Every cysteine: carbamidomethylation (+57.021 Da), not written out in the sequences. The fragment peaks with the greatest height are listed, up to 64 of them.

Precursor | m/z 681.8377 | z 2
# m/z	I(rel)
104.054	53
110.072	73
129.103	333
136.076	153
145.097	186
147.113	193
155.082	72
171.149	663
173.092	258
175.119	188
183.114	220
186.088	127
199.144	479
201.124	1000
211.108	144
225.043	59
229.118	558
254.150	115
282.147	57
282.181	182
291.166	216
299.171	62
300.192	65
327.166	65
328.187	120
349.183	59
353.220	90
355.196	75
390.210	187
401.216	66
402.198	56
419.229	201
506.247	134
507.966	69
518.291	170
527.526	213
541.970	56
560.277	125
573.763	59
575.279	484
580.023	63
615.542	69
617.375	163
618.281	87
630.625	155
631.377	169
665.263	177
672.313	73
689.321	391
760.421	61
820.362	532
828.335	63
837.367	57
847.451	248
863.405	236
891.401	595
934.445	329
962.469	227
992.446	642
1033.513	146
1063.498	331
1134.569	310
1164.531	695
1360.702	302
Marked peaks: y1 = 175.119 | y3 = 349.183 | y5 = 575.279 | y6 = 689.321 | y7 = 820.362 | y8 = 891.401 | y9 = 992.446 | y11 = 1164.531 | b2 = 199.144 | b3 = 300.192 | y11-H2O²⁺ = 573.763 | b3-H2O = 282.181 | b4-H2O = 353.220 | a2 = 171.149 | M immonium = 104.054
First choice: VVTATAMNPESSR - 99%
Elemental formula: C55H95N17O21S | Precursor mass error: -0.0 ppm | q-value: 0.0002 | Protein match: Kinesin, putative (Tb06.26G9.930, Q587A5) | Residues: 233-245 | Species: Trypanosoma brucei | Residues whose order the peaks leave open: P9-E10

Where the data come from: Sample source (organism): Trypanosoma brucei. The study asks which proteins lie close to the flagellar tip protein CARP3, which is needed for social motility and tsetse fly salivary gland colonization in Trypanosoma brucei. Conditions of this sample: material: cells; time: bloodstream form. Digested with trypsin. Analysis was carried out on Q Exactive. The software merged each recognised isotope cluster into one peak at charge 1.